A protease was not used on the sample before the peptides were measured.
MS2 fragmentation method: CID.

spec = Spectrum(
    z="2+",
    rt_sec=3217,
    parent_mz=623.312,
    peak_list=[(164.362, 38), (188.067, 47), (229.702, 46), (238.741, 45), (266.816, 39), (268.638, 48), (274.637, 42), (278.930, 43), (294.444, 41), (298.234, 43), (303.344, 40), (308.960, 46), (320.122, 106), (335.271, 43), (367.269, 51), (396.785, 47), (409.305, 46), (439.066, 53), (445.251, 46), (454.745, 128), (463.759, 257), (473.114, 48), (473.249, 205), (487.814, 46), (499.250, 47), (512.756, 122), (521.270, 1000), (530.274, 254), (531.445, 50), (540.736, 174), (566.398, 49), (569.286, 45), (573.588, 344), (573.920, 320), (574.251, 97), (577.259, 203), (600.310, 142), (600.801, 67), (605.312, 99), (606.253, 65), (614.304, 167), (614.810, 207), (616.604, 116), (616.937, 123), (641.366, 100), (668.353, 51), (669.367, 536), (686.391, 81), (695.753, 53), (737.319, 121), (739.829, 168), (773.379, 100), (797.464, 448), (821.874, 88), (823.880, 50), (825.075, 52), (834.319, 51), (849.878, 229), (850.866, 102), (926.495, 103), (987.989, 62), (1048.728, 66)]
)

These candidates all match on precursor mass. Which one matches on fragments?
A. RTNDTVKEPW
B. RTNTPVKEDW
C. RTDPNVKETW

Choice B (RTNTPVKEDW). The b and y ion matches total 1 for A, 9 for B and 1 for C.

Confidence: 95%
Identified fragments: {"521.270": "b9++", "669.367": "b6", "797.464": "b7", "463.759": "b8++", "614.810": "precursor-NH3++", "473.249": "b4", "577.259": "y4", "614.304": "precursor-H2O++", "454.745": "b8-H2O++", "512.756": "b9-NH3++", "320.122": "y2", "926.495": "b8", "773.379": "y6", "445.251": "a4"}